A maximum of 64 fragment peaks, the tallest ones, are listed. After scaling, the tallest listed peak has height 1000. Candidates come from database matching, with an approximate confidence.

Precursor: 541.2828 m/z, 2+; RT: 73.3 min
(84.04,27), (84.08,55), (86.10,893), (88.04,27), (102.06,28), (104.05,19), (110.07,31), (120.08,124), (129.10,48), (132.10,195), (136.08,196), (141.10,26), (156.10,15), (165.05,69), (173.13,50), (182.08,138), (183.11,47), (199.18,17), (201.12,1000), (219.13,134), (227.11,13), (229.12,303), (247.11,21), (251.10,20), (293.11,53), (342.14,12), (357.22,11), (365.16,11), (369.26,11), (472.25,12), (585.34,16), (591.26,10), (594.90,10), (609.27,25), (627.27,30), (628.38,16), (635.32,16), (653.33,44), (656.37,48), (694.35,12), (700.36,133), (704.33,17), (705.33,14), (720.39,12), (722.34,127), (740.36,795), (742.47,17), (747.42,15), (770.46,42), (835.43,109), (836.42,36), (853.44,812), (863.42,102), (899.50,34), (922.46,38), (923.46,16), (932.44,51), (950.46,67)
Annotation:
* 132.10 = y1 +L
* 219.13 = y2 +S
* 653.33 = y5 +RDY
* 740.36 = y6 +S
* 853.44 = y7 +I
* 229.12 = b2 +DL
* 585.34 = b5 +ISR
* 700.36 = b6 +D
* 863.42 = b7 +Y
* 950.46 = b8 +S
* 635.32 = y5-H2O
* 722.34 = y6-H2O
* 835.43 = y7-H2O
* 836.42 = y7-NH3
* 932.44 = b8-H2O
* 88.04 = a1
* 201.12 = a2
* 922.46 = a8
* 251.10 = internal YS
* 472.25 = internal ISRD
* 86.10 = imm L/I
* 136.08 = imm Y
Matches:
* DLISRDYSL [99%]
PTMs: none
Protein match: MMS19 nucleotide excision repair protein homolog (MMS19, Q96T76)
Protein's organism: Homo sapiens

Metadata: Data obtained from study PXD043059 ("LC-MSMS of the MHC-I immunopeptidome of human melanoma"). The analysed material came from Homo sapiens. The samples were not digested with a protease. Which instrument? orbitrap.